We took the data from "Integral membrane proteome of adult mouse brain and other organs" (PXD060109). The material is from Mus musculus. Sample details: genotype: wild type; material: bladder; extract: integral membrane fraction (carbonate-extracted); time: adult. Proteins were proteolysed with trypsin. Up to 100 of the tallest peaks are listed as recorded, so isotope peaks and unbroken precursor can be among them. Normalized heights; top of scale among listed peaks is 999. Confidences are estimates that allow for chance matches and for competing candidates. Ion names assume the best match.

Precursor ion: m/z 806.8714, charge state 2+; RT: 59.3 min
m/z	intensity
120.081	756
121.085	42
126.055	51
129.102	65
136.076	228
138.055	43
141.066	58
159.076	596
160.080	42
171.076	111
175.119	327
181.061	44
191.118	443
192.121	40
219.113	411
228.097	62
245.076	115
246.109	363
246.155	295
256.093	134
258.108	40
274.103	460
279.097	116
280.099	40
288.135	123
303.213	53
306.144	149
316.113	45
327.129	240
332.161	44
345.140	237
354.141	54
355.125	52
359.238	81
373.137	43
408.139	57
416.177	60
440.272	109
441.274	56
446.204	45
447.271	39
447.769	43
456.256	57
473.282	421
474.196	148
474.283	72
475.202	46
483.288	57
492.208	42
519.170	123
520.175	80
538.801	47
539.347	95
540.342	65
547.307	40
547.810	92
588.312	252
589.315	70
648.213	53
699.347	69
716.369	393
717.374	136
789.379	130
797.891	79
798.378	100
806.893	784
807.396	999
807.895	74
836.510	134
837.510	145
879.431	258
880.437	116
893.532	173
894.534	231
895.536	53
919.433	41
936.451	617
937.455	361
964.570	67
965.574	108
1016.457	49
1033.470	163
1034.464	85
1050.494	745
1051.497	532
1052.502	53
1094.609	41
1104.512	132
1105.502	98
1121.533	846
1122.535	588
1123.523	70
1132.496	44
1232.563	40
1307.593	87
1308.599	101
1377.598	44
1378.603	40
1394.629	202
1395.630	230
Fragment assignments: Imm-F = 120.081, Imm-F 13C = 121.085, Imm-Y = 136.076, int. AS-18 = 141.066, int. AS = 159.076, int. AS 13C = 160.080, y1 = 175.119, a2 = 191.118, a2 13C = 192.121, b2 = 219.113, int. SE(+57.02)-28 = 246.109, y2 = 246.155, int. SE(+57.02)-18 = 256.093, int. E(+57.02)A = 258.108, int. SE(+57.02) = 274.103, b3-18 = 288.135, b3 = 306.144, int. ASE(+57.02)-18 = 327.129, int. ASE(+57.02) = 345.140, y3 = 359.238, int. ASE(+57.02)A = 416.177, y4-17 = 456.256, y4 = 473.282, b4-18 = 474.196, y4 13C = 474.283, b4-18 13C = 475.202, b4 = 492.208, y5 = 588.312, y5 13C = 589.315, y6-17 = 699.347, y6 = 716.369, y6 13C = 717.374, y7 = 879.431, y7 13C = 880.437, y8-17 = 919.433, y8 = 936.451, y8 13C = 937.455, y9-17 = 1033.470, y9-17 13C = 1034.464, y9 = 1050.494, y9 13C = 1051.497, y9 13C2 = 1052.502, y10-17 = 1104.512, y10 = 1121.533, y10 13C = 1122.535, y11 = 1307.593, y11 13C = 1308.599, y12-17 = 1377.598, y12-17 13C = 1378.603, y12 = 1394.629, y12 13C = 1395.630
Assignment: FASE(+57.02)ANGYQDNIAR - probable
Modifications: carbamidomethylation on E4 | Monoisotopic mass: 1611.7277 Da | Mass error: +0.3 ppm | Bonds covered: 12 of 13 | Protein match: Desmin (Des, P31001) | Position in protein: 355-368 | Taxon: Mus musculus